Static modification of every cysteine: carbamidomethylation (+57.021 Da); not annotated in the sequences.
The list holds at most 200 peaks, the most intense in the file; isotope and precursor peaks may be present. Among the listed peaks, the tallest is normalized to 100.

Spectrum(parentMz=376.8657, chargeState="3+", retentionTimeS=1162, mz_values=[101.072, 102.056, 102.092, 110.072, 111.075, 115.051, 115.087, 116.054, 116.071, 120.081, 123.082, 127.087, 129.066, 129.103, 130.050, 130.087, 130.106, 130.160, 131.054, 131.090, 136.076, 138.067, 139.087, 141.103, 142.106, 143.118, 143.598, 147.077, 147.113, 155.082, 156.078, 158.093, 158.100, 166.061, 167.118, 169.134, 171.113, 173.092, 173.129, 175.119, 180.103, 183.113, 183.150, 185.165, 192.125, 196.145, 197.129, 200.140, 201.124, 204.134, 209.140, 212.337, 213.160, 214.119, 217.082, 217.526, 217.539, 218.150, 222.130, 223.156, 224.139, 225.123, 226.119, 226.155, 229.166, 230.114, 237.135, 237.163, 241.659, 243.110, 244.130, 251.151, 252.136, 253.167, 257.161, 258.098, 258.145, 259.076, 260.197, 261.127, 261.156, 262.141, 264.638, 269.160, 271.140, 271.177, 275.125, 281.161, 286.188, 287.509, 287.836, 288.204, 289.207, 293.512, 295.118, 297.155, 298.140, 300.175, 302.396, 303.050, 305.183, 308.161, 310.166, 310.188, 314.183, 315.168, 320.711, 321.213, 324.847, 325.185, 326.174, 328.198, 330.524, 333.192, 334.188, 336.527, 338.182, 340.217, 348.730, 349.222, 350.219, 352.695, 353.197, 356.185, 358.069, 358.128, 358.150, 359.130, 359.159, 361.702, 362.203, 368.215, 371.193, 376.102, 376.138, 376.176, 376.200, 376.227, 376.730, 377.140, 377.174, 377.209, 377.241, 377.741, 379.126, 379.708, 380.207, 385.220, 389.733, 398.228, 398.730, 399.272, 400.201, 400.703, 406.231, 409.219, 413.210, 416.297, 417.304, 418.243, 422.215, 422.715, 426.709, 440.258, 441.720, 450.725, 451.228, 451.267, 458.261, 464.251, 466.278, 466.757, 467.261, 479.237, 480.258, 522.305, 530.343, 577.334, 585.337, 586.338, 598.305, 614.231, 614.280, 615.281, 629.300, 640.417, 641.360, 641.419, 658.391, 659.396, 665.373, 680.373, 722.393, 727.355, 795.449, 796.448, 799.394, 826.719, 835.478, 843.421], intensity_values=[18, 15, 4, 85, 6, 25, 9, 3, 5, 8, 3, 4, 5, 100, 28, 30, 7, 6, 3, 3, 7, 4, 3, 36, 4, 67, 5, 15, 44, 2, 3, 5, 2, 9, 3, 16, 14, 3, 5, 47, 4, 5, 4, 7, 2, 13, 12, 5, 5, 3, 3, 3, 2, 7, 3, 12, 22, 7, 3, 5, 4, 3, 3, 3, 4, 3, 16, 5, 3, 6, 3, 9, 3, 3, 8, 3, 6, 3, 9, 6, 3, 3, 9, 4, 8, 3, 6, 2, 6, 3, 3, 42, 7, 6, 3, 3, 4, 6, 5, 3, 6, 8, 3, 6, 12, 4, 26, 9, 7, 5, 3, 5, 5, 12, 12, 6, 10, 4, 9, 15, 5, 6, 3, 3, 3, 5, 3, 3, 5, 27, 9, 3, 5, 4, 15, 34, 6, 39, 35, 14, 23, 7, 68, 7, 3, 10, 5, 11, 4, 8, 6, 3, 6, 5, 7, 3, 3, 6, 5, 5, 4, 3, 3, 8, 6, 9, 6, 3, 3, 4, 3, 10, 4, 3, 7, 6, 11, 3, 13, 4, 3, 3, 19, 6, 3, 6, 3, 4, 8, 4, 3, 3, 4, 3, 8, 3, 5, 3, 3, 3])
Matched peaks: 147.08 [y_1 +Q], 314.18 [b_2 +K(+114.04)A], 385.22 [b_3 +A], 585.34 [b_5 +TV], 722.39 [b_6 +H], 361.70 [b_6²⁺], 835.48 [b_7 +L], 418.24 [b_7²⁺], 129.07 [y_1-H2O], 130.05 [y_1-NH3], 230.11 [y_2-CH4SO], 480.26 [y_4-CH4SO], 680.37 [y_6-CH4SO], 297.16 [b_2-NH3], 352.70 [b_6-H2O²⁺], 286.19 [a_2], 371.19 [p-NH3³⁺], 101.07 [imm. Q], 110.07 [imm. H], 111.08 [imm. H isotope], 353.20 [b_6-H2O²⁺ isotope], 362.20 [b_6²⁺ isotope], 586.34 [b_5 isotope]
Matches: {"K(+114.04)AATVHLM(+15.99)Q": "98%"}
Molecular formula: C47H81N15O15S | Calculated monoisotopic mass: 1127.5757 Da | Cleavages seen: 6 of 8 | From protein: Tetratricopeptide repeat protein 38 (TTC38, Q5R3I4) | Residues: 461-469 | Protein's organism: Homo sapiens | Residues the ladder does not order: K1-A2, T4-V5

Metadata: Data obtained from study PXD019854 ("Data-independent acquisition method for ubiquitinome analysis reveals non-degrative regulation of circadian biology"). Organism of origin: Homo sapiens. Recorded for this sample: strain: U2OS; material: cells; treatment: MG132 (proteasome inhibitor); dose: 10 µM; time: 4 h; medium: DMEM with 10% fetal bovine serum; extract: diGly (K-ε-GG) antibody enrichment; fraction: pool P1. Digestion: trypsin. How were the spectra acquired? On Q Exactive, using HCD.